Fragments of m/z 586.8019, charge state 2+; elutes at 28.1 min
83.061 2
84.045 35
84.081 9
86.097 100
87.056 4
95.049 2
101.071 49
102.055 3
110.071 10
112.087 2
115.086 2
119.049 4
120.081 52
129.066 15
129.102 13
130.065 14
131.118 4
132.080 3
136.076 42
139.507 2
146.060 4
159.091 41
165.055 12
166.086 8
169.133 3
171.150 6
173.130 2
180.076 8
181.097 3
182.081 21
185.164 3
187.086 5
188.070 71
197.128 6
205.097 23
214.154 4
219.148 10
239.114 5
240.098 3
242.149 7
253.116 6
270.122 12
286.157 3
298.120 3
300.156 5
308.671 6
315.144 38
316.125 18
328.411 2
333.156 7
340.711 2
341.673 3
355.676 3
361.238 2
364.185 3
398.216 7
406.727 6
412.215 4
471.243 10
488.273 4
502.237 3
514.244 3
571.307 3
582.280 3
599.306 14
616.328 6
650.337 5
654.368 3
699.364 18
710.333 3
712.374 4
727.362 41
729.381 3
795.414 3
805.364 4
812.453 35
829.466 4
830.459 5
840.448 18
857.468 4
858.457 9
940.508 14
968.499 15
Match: GAWRQQIQW (0.99)
Chemical formula: C54H77N17O13
Error: +0.5 ppm
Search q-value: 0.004
Protein's organism: Homo sapiens
Fragment annotation:
- 84.045: imm(Q-NH3)
- 86.097: imm(L/I)
- 101.071: a2
- 112.087: imm(R-NH3)
- 129.066: b2
- 159.091: imm(W)
- 187.086: y1-H2O
- 205.097: y1
- 214.154: internal-QI-CO
- 242.149: internal-QI
- 300.156: b5^2+
- 315.144: b3
- 316.125: y2-NH3
- 333.156: y2
- 355.676: b6-NH3^2+
- 364.185: b6^2+
- 412.215: b7-NH3^2+
- 471.243: b4
- 571.307: a5
- 582.280: b5-NH3
- 599.306: b5
- 699.364: a6
- 710.333: b6-NH3
- 727.362: b6
- 812.453: a7
- 840.448: b7
- 858.457: y6
- 940.508: a8
- 968.499: b8

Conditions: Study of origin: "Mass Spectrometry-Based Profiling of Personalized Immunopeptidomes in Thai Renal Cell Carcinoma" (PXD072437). Species sampled: Homo sapiens. Conditions of this sample: material: kidney tumour tissue; clinical group: renal cell carcinoma; extract: HLA class I immunopeptides (W6/32 immunoprecipitation); fraction: 4. Which protease was used? None; the peptides were measured undigested. Source instrument: Q Exactive HF.